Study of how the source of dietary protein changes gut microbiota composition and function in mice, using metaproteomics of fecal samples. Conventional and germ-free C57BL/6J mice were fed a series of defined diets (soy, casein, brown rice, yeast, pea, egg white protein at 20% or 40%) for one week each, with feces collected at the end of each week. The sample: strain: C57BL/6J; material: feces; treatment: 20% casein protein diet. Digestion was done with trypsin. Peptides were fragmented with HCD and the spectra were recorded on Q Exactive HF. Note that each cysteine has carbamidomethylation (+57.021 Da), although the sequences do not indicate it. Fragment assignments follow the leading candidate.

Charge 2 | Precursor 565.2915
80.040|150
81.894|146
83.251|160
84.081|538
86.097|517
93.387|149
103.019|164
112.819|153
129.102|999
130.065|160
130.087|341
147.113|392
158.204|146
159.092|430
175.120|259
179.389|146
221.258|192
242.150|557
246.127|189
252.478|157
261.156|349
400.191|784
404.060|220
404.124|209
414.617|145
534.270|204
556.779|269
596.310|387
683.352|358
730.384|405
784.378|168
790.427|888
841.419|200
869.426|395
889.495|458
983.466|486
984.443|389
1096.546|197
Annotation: imm. K-NH3 = 84.081 | y1-H2O = 129.102 | y1-NH3 = 130.087 | y1 = 147.113 | imm. W = 159.092 | y2 = 261.156 | b3 = 400.191 | y4 = 534.270 | parent-NH3^2 = 556.779 | b5 = 596.310 | b6 = 683.352 | y6 = 730.384 | b7 = 869.426 | b8 = 983.466
Proposed peptide: RQDPVSWNK - high, 98%
Elemental formula: C49H76N16O15
Calculated monoisotopic mass: 1128.5676 Da
Precursor mass error: +0.7 ppm
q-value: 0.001
Precursor neutral mass: 1128.568 Da
Residues the ladder does not order: R1-D3, P4-V5